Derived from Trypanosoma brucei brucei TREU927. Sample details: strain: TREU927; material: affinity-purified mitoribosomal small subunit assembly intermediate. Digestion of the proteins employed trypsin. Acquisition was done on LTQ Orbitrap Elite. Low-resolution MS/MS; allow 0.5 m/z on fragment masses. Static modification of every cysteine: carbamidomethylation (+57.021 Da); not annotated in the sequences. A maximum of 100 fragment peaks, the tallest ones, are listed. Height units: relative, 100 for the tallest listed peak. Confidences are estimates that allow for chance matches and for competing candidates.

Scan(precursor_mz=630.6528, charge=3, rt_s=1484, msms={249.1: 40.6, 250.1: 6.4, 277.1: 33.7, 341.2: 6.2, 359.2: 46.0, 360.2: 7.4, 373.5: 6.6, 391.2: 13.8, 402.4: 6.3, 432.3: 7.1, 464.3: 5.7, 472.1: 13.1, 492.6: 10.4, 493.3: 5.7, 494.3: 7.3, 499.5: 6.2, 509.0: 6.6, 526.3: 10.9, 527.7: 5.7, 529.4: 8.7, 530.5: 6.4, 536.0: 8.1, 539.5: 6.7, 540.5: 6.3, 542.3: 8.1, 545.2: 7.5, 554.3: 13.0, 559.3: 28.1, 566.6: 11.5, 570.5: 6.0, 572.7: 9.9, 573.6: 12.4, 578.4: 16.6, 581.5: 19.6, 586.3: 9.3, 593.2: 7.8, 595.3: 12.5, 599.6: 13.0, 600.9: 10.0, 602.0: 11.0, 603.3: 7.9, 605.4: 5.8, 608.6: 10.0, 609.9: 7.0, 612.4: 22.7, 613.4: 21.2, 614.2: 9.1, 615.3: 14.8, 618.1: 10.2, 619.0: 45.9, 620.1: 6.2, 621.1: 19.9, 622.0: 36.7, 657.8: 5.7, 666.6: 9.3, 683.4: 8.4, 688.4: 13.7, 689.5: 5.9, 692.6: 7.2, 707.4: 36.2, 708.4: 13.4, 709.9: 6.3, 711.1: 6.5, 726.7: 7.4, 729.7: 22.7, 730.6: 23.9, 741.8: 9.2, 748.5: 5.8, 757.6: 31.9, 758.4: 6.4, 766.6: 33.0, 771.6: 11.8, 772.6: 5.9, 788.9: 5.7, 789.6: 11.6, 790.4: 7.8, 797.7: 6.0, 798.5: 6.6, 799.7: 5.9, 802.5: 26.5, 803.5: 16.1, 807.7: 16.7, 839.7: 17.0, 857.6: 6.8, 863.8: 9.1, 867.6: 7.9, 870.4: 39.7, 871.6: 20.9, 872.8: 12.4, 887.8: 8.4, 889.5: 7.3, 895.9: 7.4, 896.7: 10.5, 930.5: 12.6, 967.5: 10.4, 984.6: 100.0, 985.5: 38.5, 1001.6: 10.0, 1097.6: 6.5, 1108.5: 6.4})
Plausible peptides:
- VGKFPTVCAQNESLPDK - 99%
PTMs: only the fixed ones; Formula: C82H132N22O27S; Calculated monoisotopic mass: 1888.9353 Da; Precursor mass error: +0.7 ppm; Matched intensity: 28%; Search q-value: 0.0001; Protein match: Ribosomal protein (Tb10.05.0220, Q383V8); Location: 128-144; Species: Trypanosoma brucei; Precursor neutral mass: 1888.937 Da; Order not shown by the fragments: V1-G2, K3-F4, T6-V7, P15-K17
Fragment annotation:
  359.2 y(3) +PDK
  559.3 y(5) +SL
  688.4 y(6) +E
  802.5 y(7) +N
  930.5 y(8) +Q
  1001.6 y(9) +A
  581.5 y(10)^2 +C
  867.6 y(15)^2
  432.3 b(4)
  529.4 b(5) +P
  889.5 b(8) +TVC
  602.0 b(11)^2 +AQN
  666.6 b(12)^2 +E
  709.9 b(13)^2 +S
  766.6 b(14)^2 +L
  341.2 y(3)-H2O
  542.3 y(5)-NH3
  622.0 y(11)-H2O^2
  612.4 b(6)-H2O
  757.6 b(14)-H2O^2
  729.7 b(7) or y(13)^2
  360.2 y(3)+i
  689.5 y(6)+i